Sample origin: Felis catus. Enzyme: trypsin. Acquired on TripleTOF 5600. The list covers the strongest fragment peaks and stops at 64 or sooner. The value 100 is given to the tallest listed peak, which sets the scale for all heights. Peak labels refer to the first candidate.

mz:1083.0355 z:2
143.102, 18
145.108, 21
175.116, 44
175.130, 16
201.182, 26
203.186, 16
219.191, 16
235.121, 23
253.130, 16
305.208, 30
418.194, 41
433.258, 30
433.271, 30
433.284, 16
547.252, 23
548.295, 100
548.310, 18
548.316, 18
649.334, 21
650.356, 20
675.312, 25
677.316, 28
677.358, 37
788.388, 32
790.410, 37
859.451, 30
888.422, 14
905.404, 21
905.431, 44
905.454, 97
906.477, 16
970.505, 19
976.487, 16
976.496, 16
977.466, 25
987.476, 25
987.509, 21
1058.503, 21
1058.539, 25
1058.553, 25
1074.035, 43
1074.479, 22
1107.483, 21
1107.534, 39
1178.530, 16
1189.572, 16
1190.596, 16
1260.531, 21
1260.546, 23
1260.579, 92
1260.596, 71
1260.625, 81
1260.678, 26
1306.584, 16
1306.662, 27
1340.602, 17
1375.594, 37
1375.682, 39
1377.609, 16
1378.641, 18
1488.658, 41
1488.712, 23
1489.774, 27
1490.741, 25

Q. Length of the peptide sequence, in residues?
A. It contains 16 residues.

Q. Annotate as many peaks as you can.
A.
y1 175.12
y4 547.25
y5 675.31
y6 788.39
y8 987.48
y9 1058.54
y10 1189.57
y11 1260.60
y13 1488.71
b1 433.27
b2 548.30
b4 790.41
b5 905.45
b6 976.49
b7 1107.53
b11 1490.74
b5-NH3 888.42
a3 649.33
prec-H2O 2+ 1074.04

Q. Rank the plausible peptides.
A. (itraq8)-QDELDAMAQALQEQDR
Confidence: very strong

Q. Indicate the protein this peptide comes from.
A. Promyelocytic leukemia (PML, A0ABI7YN18), residues 233 to 248.

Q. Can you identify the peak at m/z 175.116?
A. The peak at m/z 175.116 is assigned to y1, which represents the last residue (R), charge 1+.

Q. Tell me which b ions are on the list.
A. b1, b2, b4, b5, b6, b7 and b11.